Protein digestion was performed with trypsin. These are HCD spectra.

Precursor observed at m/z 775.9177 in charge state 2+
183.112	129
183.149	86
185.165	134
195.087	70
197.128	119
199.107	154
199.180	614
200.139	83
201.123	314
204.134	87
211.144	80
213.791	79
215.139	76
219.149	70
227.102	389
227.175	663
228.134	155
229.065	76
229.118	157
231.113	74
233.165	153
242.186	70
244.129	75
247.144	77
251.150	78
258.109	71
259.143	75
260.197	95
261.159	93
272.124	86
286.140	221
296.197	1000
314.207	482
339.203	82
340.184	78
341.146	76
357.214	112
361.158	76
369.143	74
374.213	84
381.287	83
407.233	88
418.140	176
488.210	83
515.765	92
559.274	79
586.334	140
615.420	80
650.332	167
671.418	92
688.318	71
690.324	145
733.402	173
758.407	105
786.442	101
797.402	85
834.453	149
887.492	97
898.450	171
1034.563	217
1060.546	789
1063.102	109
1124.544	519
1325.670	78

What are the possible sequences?
LLSIPETFGWM(+15.99)LK (prob. 99%)

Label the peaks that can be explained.
mz,ion
260.197,y_2 +LK
407.233,y_3 +M(+15.99)
650.332,y_5 +GW
797.402,y_6 +F
898.450,y_7 +T
1124.544,y_9 +PE
227.175,b_2 +LL
314.207,b_3 +S
242.186,y_2-H2O
586.334,y_5-CH4SO
733.402,y_6-CH4SO
834.453,y_7-CH4SO
1060.546,y_9-CH4SO
296.197,b_3-H2O
199.180,a_2
340.184,int(IPE)